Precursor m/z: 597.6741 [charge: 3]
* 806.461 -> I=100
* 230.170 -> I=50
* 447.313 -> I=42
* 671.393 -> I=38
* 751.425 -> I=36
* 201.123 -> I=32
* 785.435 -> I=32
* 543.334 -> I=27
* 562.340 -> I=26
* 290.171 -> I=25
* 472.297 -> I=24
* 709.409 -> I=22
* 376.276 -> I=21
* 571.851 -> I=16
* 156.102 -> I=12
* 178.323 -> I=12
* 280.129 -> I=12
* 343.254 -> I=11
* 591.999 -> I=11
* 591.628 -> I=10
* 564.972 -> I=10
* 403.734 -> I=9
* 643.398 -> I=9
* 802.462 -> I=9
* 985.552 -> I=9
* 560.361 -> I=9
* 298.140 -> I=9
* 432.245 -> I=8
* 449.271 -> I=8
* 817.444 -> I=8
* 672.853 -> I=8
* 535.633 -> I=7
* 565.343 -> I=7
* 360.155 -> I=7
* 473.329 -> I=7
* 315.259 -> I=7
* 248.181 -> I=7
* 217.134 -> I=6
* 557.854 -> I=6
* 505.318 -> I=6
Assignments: 806.461 y5, 230.170 cleaved tag, 447.313 y2, 671.393 b4, 785.435 b5, 543.334 b3, 562.340 y3, 472.297 b2, 709.409 y4, 376.276 y1, 343.254 b1, 591.999 precursor-NH3(3+), 403.734 y5(2+), 643.398 a4, 985.552 b6, 672.853 b9(2+), 360.155 PFD internal, 315.259 a1
Plausible peptides:
#1 (tmt)-IEAQNK(lac)PFDAK(tmt) (prob. 0.75)
#2 something unlisted (prob. 0.25)
Observed mass: 1790.000 Da

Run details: Sample from Mus musculus. Conditions of this sample: strain: C57BL/6J; material: quadriceps muscle; extract: TiO2 phosphopeptide enrichment (acetyl-lysine flow-through); sex: male; mixed groups: young, aged, aged + Corylin, pooled reference. Digestion: trypsin. The mass spectrometer used for acquisition was Orbitrap Fusion Lumos.